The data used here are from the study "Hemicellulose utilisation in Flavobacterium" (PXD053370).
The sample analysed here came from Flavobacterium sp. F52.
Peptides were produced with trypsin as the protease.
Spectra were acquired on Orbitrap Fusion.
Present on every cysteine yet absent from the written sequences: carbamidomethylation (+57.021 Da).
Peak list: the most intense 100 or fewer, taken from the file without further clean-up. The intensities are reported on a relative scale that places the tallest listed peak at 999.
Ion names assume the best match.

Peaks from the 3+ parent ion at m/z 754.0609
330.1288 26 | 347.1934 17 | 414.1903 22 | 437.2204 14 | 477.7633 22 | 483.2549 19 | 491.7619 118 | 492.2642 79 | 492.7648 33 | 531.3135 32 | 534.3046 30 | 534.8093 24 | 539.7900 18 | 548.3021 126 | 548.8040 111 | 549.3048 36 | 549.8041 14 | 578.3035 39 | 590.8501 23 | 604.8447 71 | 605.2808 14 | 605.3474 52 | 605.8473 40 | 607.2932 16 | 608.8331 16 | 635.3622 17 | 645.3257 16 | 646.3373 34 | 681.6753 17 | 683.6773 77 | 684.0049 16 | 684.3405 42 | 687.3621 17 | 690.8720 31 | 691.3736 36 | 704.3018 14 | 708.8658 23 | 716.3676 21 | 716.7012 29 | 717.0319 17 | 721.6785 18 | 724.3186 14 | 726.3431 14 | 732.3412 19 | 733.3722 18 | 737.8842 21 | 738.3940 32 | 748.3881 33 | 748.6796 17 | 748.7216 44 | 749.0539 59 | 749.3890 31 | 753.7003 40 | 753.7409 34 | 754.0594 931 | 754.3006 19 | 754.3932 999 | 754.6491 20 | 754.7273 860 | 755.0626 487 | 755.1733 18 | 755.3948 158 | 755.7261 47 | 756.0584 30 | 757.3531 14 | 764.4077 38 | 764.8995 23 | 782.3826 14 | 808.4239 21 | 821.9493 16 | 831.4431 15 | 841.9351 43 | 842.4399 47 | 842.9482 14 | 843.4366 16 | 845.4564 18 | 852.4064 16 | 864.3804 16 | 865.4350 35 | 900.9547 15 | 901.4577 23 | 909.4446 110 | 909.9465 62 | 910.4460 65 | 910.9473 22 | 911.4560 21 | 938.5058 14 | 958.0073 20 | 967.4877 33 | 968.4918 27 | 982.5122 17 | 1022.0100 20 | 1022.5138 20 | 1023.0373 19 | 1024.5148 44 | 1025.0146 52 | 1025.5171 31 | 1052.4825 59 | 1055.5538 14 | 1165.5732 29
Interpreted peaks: 347.1934 is y3+; 483.2549 is b9-NH3++; 491.7619 is b9++; 492.2642 is b9++ 13C; 492.7648 is b9++ 13C2; 531.3135 is y5+; 539.7900 is b10-NH3++; 548.3021 is b10++; 548.8040 is b10++ 13C; 549.3048 is b10++ 13C2; 549.8041 is b10++ 13C3; 578.3035 is b5+; 604.8447 is b11++; 605.3474 is b11++ 13C; 605.8473 is b11++ 13C2; 645.3257 is y18+++; 646.3373 is y6+; 690.8720 is b13++; 691.3736 is b13++ 13C; 716.3676 is y20+++; 716.7012 is y20+++ 13C; 717.0319 is y20+++ 13C2; 733.3722 is y7+; 748.3881 is precursor-NH3+++; 748.7216 is precursor-NH3+++ 13C; 749.0539 is precursor-NH3+++ 13C2; 749.3890 is precursor-NH3+++ 13C3; 754.0594 is precursor+++; 754.3932 is precursor+++ 13C; 754.7273 is precursor+++ 13C2; 755.0626 is precursor+++ 13C3; 764.4077 is b14++; 764.8995 is y14++; 841.9351 is y16++; 842.4399 is y16++ 13C; 842.9482 is y16++ 13C2; 845.4564 is b8+; 865.4350 is b16++; 900.9547 is b17++; 901.4577 is y17-H2O++; 967.4877 is y18++; 982.5122 is b9+; 1022.0100 is b19++; 1022.5138 is b19++ 13C; 1024.5148 is y19++; 1025.0146 is y19++ 13C; 1025.5171 is y19++ 13C2; 1052.4825 is y10+; 1165.5732 is y11+
Shortlist:
1. LVNNHPGLHLIGDFSN[Deamidated]AIEAK: 99%
Mods: deamidation on N16; Formula: C101H158N28O31; Error: -1.7 ppm; Explained intensity: 78%; Backbone bonds with an ion: 16 of 20; Protein: LytTR family two component transcriptional regulator (yehT_6, A0A1G5GVA4); Residues: 21-41; Measured neutral mass: 2259.161 Da; Stretches of unproven order: N4-H5, P6-G7, G12-D13, A20-K21